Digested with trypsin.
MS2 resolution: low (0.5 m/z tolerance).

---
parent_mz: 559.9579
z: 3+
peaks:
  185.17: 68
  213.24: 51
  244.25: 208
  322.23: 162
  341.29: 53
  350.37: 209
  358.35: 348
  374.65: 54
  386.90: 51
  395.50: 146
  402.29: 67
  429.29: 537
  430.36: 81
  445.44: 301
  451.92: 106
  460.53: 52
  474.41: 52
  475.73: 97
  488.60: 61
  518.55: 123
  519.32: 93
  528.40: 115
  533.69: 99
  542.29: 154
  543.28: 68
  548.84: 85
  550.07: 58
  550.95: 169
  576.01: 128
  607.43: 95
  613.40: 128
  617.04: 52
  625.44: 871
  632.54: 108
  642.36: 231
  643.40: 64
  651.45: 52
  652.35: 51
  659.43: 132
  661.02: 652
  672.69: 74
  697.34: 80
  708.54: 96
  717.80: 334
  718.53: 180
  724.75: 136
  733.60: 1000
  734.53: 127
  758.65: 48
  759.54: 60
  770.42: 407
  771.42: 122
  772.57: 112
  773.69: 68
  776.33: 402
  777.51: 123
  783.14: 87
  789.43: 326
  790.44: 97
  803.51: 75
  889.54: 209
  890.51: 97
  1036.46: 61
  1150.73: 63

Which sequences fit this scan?
INDAQAYLFNVANPK
Probability: 0.99

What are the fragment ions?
{"y2": 244.25, "y3": 358.35, "y4": 429.29, "y5": 528.40, "y6": 642.36, "y7": 789.43, "y7++": 395.50, "y8++": 451.92, "y9++": 533.69, "y14++": 783.14, "b5": 542.29, "b6": 613.40, "b7": 776.33, "b8": 889.54, "b8++": 445.44, "b9": 1036.46, "b10": 1150.73, "b10++": 576.01, "b11++": 625.44, "b12++": 661.02, "b13++": 717.80, "y3-NH3": 341.29, "y4 M+1": 430.36, "b5 M+1": 543.28, "y6 M+1": 643.40, "b7 M+1": 777.51, "y7 M+1": 790.44, "b8 M+1": 890.51}

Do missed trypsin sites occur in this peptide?
No missed sites.

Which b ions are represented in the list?
b5, b6, b7, b8, b9, b10, b11, b12 and b13.